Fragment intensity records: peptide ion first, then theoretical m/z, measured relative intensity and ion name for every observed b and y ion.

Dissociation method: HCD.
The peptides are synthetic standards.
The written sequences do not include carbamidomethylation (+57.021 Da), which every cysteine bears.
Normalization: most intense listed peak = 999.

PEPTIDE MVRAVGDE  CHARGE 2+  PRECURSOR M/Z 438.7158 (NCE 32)
148.060 959 (y1)
231.116 70 (b2)
263.087 230 (y2)
320.109 50 (y3)
365.189 10 (b7^2+)
387.217 210 (b3)
458.254 250 (b4)
557.323 310 (b5)
614.344 390 (b6)
646.315 450 (y6)
729.371 999 (b7)
745.384 310 (y7)

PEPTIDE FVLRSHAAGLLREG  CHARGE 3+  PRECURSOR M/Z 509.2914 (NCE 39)
247.144 140 (b2)
361.183 110 (y3)
370.714 579 (b6^2+)
406.232 170 (b7^2+)
441.751 60 (b8^2+)
462.257 50 (y9^2+)
470.262 90 (b9^2+)
474.267 300 (y4)
516.329 120 (b4)
583.823 60 (y11^2+)
587.351 170 (y5)
603.361 130 (b5)
640.365 719 (y12^2+)
644.373 999 (y6)
689.899 450 (y13^2+)
715.410 919 (y7)
740.420 320 (b6)
786.447 579 (y8)
923.506 50 (y9)
1010.538 80 (y10)

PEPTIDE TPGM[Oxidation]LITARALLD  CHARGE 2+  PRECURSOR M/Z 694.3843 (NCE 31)
134.045 20 (y1)
199.108 220 (b2)
247.129 230 (y2)
256.129 190 (b3)
403.165 360 (b4)
514.781 320 (b10^2+)
516.249 180 (b5)
571.324 440 (b11^2+)
587.351 160 (y5)
627.866 330 (b12^2+)
629.333 100 (b6)
643.860 739 (y12^2+)
658.388 260 (y6)
759.436 999 (y7)
801.417 20 (b8)
872.520 749 (y8)
957.519 110 (b9)
985.604 549 (y9)
1132.639 90 (y10)
1141.640 100 (b11)
1189.661 330 (y11)

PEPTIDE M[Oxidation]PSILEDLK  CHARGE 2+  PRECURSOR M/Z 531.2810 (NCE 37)
147.113 899 (y1)
245.095 340 (b2)
260.197 999 (y2)
375.224 220 (y3)
457.763 120 (y8^2+)
504.266 280 (y4)
617.350 549 (y5)
730.435 230 (y6)
802.365 90 (b7)
817.467 410 (y7)
914.519 190 (y8)

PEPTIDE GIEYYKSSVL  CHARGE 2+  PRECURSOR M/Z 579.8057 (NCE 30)
132.102 909 (y1)
171.113 999 (b2)
231.170 120 (y2)
300.155 400 (b3)
463.219 120 (b4)
533.329 330 (y5)
696.393 519 (y6)
841.409 70 (b7)
859.456 569 (y7)
928.441 250 (b8)
988.499 440 (y8)
1027.510 110 (b9)

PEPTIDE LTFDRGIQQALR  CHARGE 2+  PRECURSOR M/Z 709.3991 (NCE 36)
175.119 687 (y1)
215.139 187 (b2)
288.203 62 (y2)
359.240 62 (y3)
471.286 999 (y8^2+)
487.299 125 (y4)
530.283 62 (b9^2+)
602.333 62 (y10^2+)
615.357 250 (y5)
633.336 125 (b5)
728.441 62 (y6)
785.463 624 (y7)
803.441 125 (b7)
931.500 187 (b8)
1059.558 125 (b9)
1130.595 187 (b10)
1243.679 125 (b11)

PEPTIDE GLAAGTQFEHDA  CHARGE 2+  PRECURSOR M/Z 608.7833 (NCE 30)
171.113 989 (b2)
205.082 70 (y2)
242.150 999 (b3)
313.187 90 (b4)
342.141 330 (y3)
370.208 40 (b5)
452.693 30 (y8^2+)
471.183 120 (y4)
471.256 50 (b6)
488.212 60 (y9^2+)
599.315 60 (b7)
618.252 210 (y5)
746.310 110 (y6)
847.358 170 (y7)
904.380 699 (y8)
975.417 430 (y9)
1046.454 280 (y10)

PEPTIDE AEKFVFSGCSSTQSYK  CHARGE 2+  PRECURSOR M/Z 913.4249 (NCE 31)
147.113 120 (y1)
201.087 80 (b2)
310.176 110 (y2)
329.182 240 (b3)
397.208 200 (y3)
476.250 739 (b4)
525.267 140 (y4)
575.319 320 (b5)
626.314 150 (y5)
713.346 120 (y6)
722.387 80 (b6)
800.378 140 (y7)
809.419 30 (b7)
813.385 190 (y14^2+)
877.906 20 (y15^2+)
960.409 100 (y8)
1017.431 410 (y9)
1104.463 709 (y10)
1113.503 30 (b10)
1251.531 999 (y11)
1350.599 549 (y12)
1497.668 300 (y13)
1516.674 20 (b14)
1625.763 30 (y14)

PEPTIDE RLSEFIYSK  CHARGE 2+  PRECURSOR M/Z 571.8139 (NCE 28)
147.113 340 (y1)
234.145 649 (y2)
397.208 360 (y3)
486.267 150 (b4)
498.761 40 (b8^2+)
510.292 50 (y4)
633.336 450 (b5)
657.361 60 (y5)
746.420 999 (b6)
909.483 879 (b7)
986.519 50 (y8)
996.515 390 (b8)

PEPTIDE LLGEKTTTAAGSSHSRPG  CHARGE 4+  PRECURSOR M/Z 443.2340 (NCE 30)
173.092 310 (y2)
227.175 230 (b2)
277.146 250 (y5^2+)
320.662 150 (y6^2+)
329.193 70 (y3)
364.178 150 (y7^2+)
392.688 340 (y8^2+)
416.225 519 (y4)
422.742 40 (b8^2+)
428.207 539 (y9^2+)
453.232 360 (y14^3+)
463.726 400 (y10^2+)
496.246 50 (y15^3+)
514.249 340 (y11^2+)
515.253 999 (y16^3+)
552.948 629 (y17^3+)
553.284 869 (y5)
564.773 270 (y12^2+)
615.297 470 (y13^2+)
640.316 230 (y6)
679.345 220 (y14^2+)
727.348 140 (y7)
772.377 40 (y16^2+)
784.370 400 (y8)
855.407 270 (y9)
926.444 100 (y10)
1027.492 60 (y11)

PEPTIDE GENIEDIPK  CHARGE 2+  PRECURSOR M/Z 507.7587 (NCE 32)
147.113 90 (y1)
187.071 400 (b2)
244.166 999 (y2)
301.114 220 (b3)
357.250 120 (y3)
357.705 20 (y6^2+)
414.198 30 (b4)
472.277 120 (y4)
601.319 480 (y5)
714.403 170 (y6)
828.446 310 (y7)

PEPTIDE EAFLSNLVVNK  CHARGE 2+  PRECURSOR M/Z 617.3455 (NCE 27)
147.113 50 (y1)
201.087 230 (b2)
261.156 270 (y2)
348.155 240 (b3)
360.224 250 (y3)
443.771 40 (y8^2+)
459.293 150 (y4)
461.239 30 (b4)
517.306 90 (y9^2+)
572.377 90 (y5)
686.420 220 (y6)
773.452 999 (y7)
775.398 30 (b7)
874.467 30 (b8)
886.536 430 (y8)
1033.604 250 (y9)
1104.641 10 (y10)

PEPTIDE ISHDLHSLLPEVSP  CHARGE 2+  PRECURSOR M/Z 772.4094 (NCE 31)
116.071 443 (y1)
203.103 546 (y2)
395.696 72 (b7^2+)
452.238 124 (b8^2+)
453.209 103 (b4)
508.780 350 (b9^2+)
528.266 144 (y5)
557.306 124 (b10^2+)
566.293 93 (b5)
621.828 350 (b11^2+)
671.362 82 (b12^2+)
703.352 185 (b6)
790.384 175 (b7)
903.468 412 (b8)
1016.552 999 (b9)
1242.648 185 (b11)
1341.716 62 (b12)

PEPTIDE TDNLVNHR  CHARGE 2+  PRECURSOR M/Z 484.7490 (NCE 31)
175.119 450 (y1)
217.082 300 (b2)
312.178 100 (y2)
331.125 290 (b3)
376.712 300 (y6^2+)
426.221 679 (y3)
525.289 999 (y4)
638.373 390 (y5)
752.416 619 (y6)